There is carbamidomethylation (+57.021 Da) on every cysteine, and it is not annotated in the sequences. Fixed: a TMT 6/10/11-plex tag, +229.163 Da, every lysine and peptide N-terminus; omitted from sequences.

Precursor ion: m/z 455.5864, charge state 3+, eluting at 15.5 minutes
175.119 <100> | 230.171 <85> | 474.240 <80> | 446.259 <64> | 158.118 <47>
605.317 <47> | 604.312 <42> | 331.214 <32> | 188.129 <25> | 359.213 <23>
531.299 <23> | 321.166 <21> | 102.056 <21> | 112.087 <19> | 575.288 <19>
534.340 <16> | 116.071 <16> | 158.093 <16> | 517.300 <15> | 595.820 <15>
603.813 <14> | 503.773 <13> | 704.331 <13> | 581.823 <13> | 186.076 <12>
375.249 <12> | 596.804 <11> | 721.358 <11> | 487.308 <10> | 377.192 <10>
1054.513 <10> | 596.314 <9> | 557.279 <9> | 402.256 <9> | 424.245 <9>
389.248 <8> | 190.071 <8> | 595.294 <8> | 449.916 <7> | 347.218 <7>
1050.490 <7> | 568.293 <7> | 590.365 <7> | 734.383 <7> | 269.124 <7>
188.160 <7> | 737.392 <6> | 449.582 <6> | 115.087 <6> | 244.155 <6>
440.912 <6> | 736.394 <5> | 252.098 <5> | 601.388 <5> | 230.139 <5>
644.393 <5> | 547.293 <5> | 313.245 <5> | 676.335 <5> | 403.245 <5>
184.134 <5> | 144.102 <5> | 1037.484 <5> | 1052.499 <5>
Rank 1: EDTEKER (confidence 99%)
PTMs: only the fixed ones; Monoisotopic mass: 1363.7349 Da; Precursor mass error: +1.8 ppm; Share of listed intensity explained: 54%; Bonds covered: 6 of 6; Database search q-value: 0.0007
Identified fragments:
| m/z | ion |
|---|---|
| 175.119 | y1 |
| 230.171 | cleaved tag |
| 474.240 | b2 |
| 446.259 | y5^2 |
| 331.214 | y3^2 |
| 359.213 | b1 |
| 531.299 | b5^2 |
| 102.056 | imm. E |
| 112.087 | imm. R-NH3 |
| 575.288 | b3 |
| 158.093 | y1-NH3 |
| 595.820 | b6^2 |
| 503.773 | y6^2 |
| 704.331 | b4 |
| 487.308 | int(EK) |
| 557.279 | b3-H2O |
| 449.916 | p-NH3^3 |
| 449.582 | p-H2O^3 |
| 644.393 | y3-NH3 |
| 547.293 | a3 |
| 676.335 | a4 |

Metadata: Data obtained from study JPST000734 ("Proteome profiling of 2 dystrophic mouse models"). The analysed material came from Mus musculus. The sample: strain: C57BL/6 background; material: tibialis anterior muscle; health: mixed: healthy and Duchenne muscular dystrophy models; time: 16 weeks of age; multiplexed genotypes: wild type, mdx, mdx52 (3 mice each); fraction: IEF fraction 41. The protease used was trypsin. The mass spectrometer used was Q Exactive, with HCD as the fragmentation method.